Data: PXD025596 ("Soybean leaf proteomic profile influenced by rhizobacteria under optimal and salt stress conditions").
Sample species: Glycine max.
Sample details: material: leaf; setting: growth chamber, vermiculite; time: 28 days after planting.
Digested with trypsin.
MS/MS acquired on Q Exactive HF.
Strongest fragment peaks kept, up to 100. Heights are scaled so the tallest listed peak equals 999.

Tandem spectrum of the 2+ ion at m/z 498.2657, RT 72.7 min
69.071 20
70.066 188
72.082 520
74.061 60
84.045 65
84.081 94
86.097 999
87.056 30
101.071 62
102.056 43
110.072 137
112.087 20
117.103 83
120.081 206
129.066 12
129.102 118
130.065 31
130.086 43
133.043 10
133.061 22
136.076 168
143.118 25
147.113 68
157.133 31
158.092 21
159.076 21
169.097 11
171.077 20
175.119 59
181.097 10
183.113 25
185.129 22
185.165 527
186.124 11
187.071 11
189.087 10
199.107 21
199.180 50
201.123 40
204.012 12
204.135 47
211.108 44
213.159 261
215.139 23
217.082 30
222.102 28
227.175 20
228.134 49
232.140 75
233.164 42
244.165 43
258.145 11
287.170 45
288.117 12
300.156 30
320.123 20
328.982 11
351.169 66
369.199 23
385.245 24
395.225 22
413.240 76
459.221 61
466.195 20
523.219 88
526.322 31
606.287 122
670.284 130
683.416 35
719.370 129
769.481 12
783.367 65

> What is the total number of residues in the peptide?
9 residues long.

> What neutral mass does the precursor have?
Applying (m/z − 1.00728) × 2 yields 994.517 Da.

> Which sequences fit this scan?
VIIFGDM[Oxidation]GK, probability 99%

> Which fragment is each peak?
immonium V 72.082
immonium K-17 84.081
immonium L/I 86.097
immonium F 120.081
y1-18 129.102
y1-17 130.086
y1 147.113
a2 185.165
y2-18 186.124
int II-28 199.180
y2 204.135
b2 213.159
int II 227.175
y3-64 287.170
int FGD 320.123
y3 351.169
y5-64 459.221
y4 466.195
y5 523.219
y6-64 606.287
y6 670.284
y7-64 719.370
y7 783.367

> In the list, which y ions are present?
y1, y2, y3, y4, y5, y6 and y7.

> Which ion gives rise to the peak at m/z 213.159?
The peak at m/z 213.159 comes from b2, that is, the first 2 residues (VI), charge 1+.